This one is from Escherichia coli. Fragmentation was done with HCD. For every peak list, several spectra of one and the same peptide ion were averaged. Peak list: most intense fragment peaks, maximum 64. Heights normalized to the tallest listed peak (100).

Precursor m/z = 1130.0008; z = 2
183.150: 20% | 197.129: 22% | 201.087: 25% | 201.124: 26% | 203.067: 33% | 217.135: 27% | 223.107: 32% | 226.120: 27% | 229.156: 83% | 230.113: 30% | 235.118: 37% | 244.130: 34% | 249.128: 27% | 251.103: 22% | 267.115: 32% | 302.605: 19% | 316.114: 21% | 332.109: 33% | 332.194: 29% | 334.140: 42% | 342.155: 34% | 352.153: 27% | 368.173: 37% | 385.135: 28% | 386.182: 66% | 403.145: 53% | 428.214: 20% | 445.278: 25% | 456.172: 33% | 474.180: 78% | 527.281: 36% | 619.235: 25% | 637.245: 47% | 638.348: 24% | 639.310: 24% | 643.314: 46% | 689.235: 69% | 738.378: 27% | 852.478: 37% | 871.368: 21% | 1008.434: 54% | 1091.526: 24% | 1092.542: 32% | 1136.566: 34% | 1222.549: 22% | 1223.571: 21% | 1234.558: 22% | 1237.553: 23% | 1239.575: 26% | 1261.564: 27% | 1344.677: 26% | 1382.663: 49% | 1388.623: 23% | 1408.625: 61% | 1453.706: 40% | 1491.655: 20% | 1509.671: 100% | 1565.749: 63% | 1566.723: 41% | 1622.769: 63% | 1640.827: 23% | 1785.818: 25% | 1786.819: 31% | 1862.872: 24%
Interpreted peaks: y2 +MV 249.128, y8 871.368, y9 +H 1008.434, y11 +TL 1222.549, y13 +GE 1408.625, y14 +T 1509.671, y15 +I 1622.769, y16 +Y 1785.818, b2 +SD 203.067, b3 +E 332.109, b4 +A 403.145, b5 +A 474.180, b6 +Y 637.245, b13 1388.623, y14-H2O 1491.655, b4-H2O 385.135, b5-H2O 456.172, b6-H2O 619.235, int. DEA 316.114, y11 13C 1223.571, y16 13C 1786.819
Best match: SDEAAYITGETLHVN[+0.9840]GGMYMV
Estimated confidence: confident, 99%
Modified residues: deamidation on N15; Calculated mass: 2257.9871 Da; Intensity explained: 36%; Backbone bonds with an ion: 11 of 20; Protein match: 3-oxoacyl-[acyl-carrier-protein] reductase FabG (fabG, P0AEK2); Position in protein: 224-244; Residues whose order the peaks leave open: S1-D2, G9-E10, T11-L12, V14-Y19, M20-V21